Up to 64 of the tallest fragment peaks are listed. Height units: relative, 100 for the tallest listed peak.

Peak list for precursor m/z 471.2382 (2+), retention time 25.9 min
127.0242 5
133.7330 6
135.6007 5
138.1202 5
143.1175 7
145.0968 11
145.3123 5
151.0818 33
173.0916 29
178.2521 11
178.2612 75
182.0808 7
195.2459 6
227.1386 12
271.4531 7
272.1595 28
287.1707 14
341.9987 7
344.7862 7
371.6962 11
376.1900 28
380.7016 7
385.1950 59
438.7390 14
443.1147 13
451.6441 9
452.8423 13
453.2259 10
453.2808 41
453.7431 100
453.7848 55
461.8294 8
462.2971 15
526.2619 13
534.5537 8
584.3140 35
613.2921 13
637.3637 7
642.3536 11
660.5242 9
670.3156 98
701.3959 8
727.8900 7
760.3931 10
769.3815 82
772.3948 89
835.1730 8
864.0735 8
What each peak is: 182.0808 -> y1 +Y, 526.2619 -> y4 +STR, 613.2921 -> y5 +S, 670.3156 -> y6 +G, 769.3815 -> y7 +V, 385.1950 -> y7++, 173.0916 -> b2 +TA, 272.1595 -> b3 +V, 760.3931 -> b8, 380.7016 -> b8++, 376.1900 -> y7-H2O++, 371.6962 -> b8-H2O++, 145.0968 -> a2
First choice: TAVGSSTRY, probability 0.99
Mods: none | Bonds covered: 5 of 8 | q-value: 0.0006 | Source protein: Lysine-specific demethylase 2A (KDM2A, Q9Y2K7) | Protein's organism: Homo sapiens | Observed mass: 940.462 Da

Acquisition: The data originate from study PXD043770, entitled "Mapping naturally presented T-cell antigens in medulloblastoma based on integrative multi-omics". Organism: Homo sapiens. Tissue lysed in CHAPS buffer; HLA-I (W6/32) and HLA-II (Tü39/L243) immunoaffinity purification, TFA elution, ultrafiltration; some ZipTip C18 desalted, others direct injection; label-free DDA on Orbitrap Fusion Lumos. Sample conditions: material: brain tumor tissue; clinical group: medulloblastoma; extract: HLA class I immunoprecipitation (W6/32). The workflow contained no protease digestion step. The fragmentation method was CID, and the measurements were made on Orbitrap Fusion Lumos.